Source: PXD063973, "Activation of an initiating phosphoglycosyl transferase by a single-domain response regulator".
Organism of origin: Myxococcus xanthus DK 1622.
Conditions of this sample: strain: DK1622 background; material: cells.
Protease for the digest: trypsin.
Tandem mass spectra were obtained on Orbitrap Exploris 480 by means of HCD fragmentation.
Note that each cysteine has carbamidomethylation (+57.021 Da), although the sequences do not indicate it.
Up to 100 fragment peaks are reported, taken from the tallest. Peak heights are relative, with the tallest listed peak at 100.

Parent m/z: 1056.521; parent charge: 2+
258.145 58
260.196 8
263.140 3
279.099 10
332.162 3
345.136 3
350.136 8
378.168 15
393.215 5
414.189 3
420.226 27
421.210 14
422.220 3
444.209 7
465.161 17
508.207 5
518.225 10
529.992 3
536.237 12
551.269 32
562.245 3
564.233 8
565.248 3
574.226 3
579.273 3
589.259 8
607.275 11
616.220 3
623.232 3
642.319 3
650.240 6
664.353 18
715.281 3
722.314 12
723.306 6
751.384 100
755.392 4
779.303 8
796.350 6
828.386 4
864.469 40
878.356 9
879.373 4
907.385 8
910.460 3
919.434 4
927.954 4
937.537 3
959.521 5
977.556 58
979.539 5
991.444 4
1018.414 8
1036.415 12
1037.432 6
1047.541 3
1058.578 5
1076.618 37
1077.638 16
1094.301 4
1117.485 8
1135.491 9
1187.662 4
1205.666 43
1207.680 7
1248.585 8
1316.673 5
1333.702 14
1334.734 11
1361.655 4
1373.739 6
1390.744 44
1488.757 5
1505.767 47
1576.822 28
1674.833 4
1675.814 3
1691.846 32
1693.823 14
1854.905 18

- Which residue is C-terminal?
  K, that is, lysine.

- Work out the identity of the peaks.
  751.384 -> y6+; 258.145 -> b3+; 977.556 -> y8+; 1505.767 -> y13+; 1390.744 -> y12+; 1205.666 -> y10+; 864.469 -> y7+; 1076.618 -> y9+; 1691.846 -> y15+; 551.269 -> y4+; 1576.822 -> y14+; 420.226 -> y3+; 1854.905 -> y16+; 664.353 -> y5+; 465.161 -> int(YDAD); 378.168 -> int(VYD); 1333.702 -> y11+; 421.210 -> b4+; 536.237 -> b5+; 1036.415 -> b10+; 722.314 -> b7+; 607.275 -> b6+; 518.225 -> b5-H2O+; 279.099 -> int(YD); 1135.491 -> b11+; 260.196 -> y2+; 907.385 -> b9+; 1117.485 -> b11-H2O+; 1248.585 -> b12+; 589.259 -> b6-H2O+; 1018.414 -> b10-H2O+; 350.136 -> int(YDA); 1373.739 -> y12-NH3+; 1316.673 -> y11-NH3+; 1488.757 -> y13-NH3+; 393.215 -> a4+; 1674.833 -> b16-H2O+; 1187.662 -> y10-H2O+; 1361.655 -> b13+; 919.434 -> y16-NH3++; 927.954 -> y16++; 1675.814 -> b16-NH3+; 263.140 -> int(VY); 332.162 -> int(SLM)

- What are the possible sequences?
  SAVYDADGQEVLISLMCIK
Estimated probability: 99%

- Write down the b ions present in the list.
  b3, b4, b5, b6, b7, b9, b10, b11, b12 and b13.

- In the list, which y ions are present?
  y2, y3, y4, y5, y6, y7, y8, y9, y10, y11, y12, y13, y14, y15 and y16.

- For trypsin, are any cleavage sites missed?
  It has none.